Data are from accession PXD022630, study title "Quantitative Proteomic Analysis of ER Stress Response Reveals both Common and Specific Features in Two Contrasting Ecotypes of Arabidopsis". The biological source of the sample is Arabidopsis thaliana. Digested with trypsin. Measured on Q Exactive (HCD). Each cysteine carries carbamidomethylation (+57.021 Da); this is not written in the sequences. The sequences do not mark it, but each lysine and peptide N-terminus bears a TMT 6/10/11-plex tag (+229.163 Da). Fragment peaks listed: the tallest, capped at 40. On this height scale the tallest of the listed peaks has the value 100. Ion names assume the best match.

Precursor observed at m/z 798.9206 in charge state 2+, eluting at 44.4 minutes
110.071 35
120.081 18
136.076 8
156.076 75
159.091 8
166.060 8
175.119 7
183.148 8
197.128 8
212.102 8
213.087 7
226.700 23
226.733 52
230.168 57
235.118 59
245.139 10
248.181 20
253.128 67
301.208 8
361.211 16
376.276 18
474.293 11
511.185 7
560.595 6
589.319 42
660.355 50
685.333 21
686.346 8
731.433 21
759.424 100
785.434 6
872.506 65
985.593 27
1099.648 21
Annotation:
- 156.076: y_1 +H
- 253.128: y_2 +P
- 361.211: b_1 +M
- 474.293: b_2 +L
- 589.319: b_3 +D
- 660.355: b_4 +A
- 759.424: b_5 +V
- 872.506: b_6 +L
- 985.593: b_7 +L
- 235.118: y_2-H2O
- 731.433: a_5
- 212.102: int NP
- 110.071: Imm-H
- 230.168: whole tag
Proposed peptide: MLDAVLLNMNPH, 99%
PTMs: only the fixed ones; Chemical formula: C67[13C]4H118N17[15N]O19S2; Explained intensity: 70%; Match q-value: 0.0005; Residues whose order the peaks leave open: N8-N10